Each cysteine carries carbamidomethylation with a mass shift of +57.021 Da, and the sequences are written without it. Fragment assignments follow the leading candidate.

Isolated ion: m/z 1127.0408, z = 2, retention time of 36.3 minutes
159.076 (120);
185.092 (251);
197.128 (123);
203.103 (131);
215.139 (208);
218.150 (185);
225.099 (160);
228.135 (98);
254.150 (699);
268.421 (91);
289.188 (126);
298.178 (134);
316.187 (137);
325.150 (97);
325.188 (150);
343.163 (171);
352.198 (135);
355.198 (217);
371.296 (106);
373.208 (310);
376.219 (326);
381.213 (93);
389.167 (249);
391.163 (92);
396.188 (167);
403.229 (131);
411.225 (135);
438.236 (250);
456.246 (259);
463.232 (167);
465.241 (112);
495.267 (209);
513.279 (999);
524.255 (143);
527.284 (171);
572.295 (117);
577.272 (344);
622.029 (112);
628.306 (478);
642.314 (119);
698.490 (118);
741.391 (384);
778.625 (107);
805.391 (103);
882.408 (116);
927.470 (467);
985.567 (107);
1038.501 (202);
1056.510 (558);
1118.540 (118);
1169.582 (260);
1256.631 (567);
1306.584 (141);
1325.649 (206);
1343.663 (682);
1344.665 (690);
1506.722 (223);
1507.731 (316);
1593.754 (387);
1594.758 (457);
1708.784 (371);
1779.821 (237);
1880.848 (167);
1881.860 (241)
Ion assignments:
- y2 +AK, 218.150
- y3 +A, 289.188
- y4 +S, 376.219
- y5 +H, 513.279
- y6 +D, 628.306
- y7 +L, 741.391
- y8 +W, 927.470
- y9 +E, 1056.510
- y11 +SI, 1256.631
- y12 +S, 1343.663
- y13 +Y, 1506.722
- y14 +S, 1593.754
- y15 +D, 1708.784
- y16 +A, 1779.821
- b2 +GT, 159.076
- b4 +IT, 373.208
- y5-H2O, 495.267
- y9-H2O, 1038.501
- y12-H2O, 1325.649
- b3-H2O, 254.150
- b4-H2O, 355.198
- b5-H2O, 456.246
- b6-H2O, 527.284
- b7-H2O, 642.314
- internal TT-H2O, 185.092
- internal TI-H2O, 197.128
- internal TT, 203.103
- internal TI, 215.139
- internal HS, 225.099
- internal TIT-H2O, 298.178
- internal TIT, 316.187
- internal TTAD, 389.167
- y12 13C, 1344.665
- y13 13C, 1507.731
- y14 13C, 1594.758
Suggested sequence: GTITTADSYSSIEWLDHSAAK
Probability correct: 99%
Other candidates: none close
Mods: none; Elemental formula: C98H149N25O36; Monoisotopic mass: 2252.0597 Da; Precursor mass error: +3.3 ppm; Cleavages seen: 16 of 20; Precursor neutral mass: 2252.067 Da; Order taken from the database: G1-T2, I3-T4, S11-I12, A20-K21

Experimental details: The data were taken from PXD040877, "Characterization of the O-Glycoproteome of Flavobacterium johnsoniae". The material is from Flavobacterium johnsoniae UW101. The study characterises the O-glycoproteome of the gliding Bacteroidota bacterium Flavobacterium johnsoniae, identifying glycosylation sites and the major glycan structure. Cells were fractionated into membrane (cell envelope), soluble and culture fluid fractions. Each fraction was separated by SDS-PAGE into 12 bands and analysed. Sample details: strain: UW101; extract: SDS-PAGE gel bands, trypsin digest. Digestion was done with trypsin. Spectra from Orbitrap Fusion Lumos.